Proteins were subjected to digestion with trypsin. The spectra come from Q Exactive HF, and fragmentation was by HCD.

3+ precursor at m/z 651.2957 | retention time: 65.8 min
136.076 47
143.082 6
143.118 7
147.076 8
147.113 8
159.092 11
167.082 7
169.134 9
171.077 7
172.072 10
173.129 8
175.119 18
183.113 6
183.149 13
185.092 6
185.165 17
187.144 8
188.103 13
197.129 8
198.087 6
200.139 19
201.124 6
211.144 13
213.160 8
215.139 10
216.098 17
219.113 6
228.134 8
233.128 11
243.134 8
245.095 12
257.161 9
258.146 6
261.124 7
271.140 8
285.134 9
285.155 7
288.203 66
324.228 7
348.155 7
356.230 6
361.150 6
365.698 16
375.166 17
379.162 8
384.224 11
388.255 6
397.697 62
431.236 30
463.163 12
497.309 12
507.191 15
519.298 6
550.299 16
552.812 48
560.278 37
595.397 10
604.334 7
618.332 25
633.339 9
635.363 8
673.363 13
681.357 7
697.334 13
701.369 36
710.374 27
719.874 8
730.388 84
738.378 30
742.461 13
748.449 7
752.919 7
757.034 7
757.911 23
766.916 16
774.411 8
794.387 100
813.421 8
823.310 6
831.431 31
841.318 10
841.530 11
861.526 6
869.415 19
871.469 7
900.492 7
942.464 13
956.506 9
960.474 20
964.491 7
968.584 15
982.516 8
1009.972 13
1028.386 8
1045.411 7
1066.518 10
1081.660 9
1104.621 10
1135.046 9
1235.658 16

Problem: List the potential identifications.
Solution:
1. NTYWEM(ox)FGLPM(ox)FDLR - 0.99

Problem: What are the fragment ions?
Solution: 794.387 = y6; 730.388 = y6-CH4SO; 288.203 = y2; 397.697 = y6++; 136.076 = imm. Y; 175.119 = y1; 216.098 = b2; 550.299 = y4; 365.698 = y6-CH4SO++; 507.191 = internal PM(ox)FD; 697.334 = y5; 188.103 = a2; 463.163 = internal WEM(ox); 159.092 = imm. W; 841.318 = b6; 633.339 = y5-CH4SO; 1028.386 = b8-NH3; 379.162 = b3; 1045.411 = b8; 964.491 = y8; 900.492 = y8-CH4SO; 361.150 = b3-H2O; 198.087 = b2-H2O; 823.310 = b6-H2O
Looks chimeric with: LRIDHILQDMPSLIEGTLEGAQR, charge 4, m/z 652.10; its peaks: 431.236 = y4; 560.278 = y5; 635.363 = b5; 673.363 = y6; 748.449 = b6; 774.411 = y7; 831.431 = y8; 861.526 = b7; 960.474 = y9; 1104.621 = b9; 1235.658 = b10